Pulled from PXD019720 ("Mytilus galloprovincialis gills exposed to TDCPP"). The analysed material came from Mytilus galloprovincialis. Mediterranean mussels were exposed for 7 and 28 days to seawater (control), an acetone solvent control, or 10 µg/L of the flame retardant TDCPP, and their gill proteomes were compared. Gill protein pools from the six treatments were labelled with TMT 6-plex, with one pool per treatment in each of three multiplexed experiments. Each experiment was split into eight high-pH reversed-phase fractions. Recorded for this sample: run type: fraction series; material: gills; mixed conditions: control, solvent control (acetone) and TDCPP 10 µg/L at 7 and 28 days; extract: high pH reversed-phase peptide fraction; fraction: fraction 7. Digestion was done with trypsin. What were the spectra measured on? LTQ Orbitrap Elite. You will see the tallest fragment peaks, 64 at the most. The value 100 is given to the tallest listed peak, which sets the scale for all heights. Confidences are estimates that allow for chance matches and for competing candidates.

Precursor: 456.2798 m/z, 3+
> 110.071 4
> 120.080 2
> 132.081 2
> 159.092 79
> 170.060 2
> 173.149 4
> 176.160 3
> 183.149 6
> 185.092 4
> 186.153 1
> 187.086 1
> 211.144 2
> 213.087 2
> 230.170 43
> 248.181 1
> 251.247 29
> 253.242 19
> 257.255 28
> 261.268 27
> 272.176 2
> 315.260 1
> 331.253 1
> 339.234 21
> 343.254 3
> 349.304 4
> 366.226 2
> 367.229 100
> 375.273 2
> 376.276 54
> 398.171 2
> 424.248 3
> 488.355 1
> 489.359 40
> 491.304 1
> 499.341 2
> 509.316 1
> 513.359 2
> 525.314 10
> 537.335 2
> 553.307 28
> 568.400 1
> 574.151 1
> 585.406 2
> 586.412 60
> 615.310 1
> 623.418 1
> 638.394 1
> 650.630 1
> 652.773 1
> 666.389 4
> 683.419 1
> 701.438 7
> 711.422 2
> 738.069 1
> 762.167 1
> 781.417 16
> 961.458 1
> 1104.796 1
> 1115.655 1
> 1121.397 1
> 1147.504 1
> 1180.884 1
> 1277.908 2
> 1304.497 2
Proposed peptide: (+229.16)-HWLDPLK(+229.16), 99%
PTMs: a TMT 6/10/11-plex tag on the N-terminus and a TMT 6/10/11-plex tag on K7 | Formula: C60[13C]8H105N13[15N]2O14 | Monoisotopic mass: 1365.8175 Da | Intensity explained: 73% | Protein match: FERM domain-containing protein (MGAL_10B020586, A0A8B6CA82) | Location: 69-75 | Neutral mass: 1365.818 Da | Residues whose order the peaks leave open: none
Identified fragments: 376.276 -> y1; 489.359 -> y2; 586.412 -> y3; 701.438 -> y4; 367.229 -> b1; 553.307 -> b2; 666.389 -> b3; 781.417 -> b4; 568.400 -> y3-18; 339.234 -> a1; 525.314 -> a2; 638.394 -> a3; 183.149 -> internal-PL-28; 185.092 -> internal-DP-28; 211.144 -> internal-PL; 213.087 -> internal-DP; 110.071 -> imm. H; 159.092 -> imm. W; 230.170 -> whole tag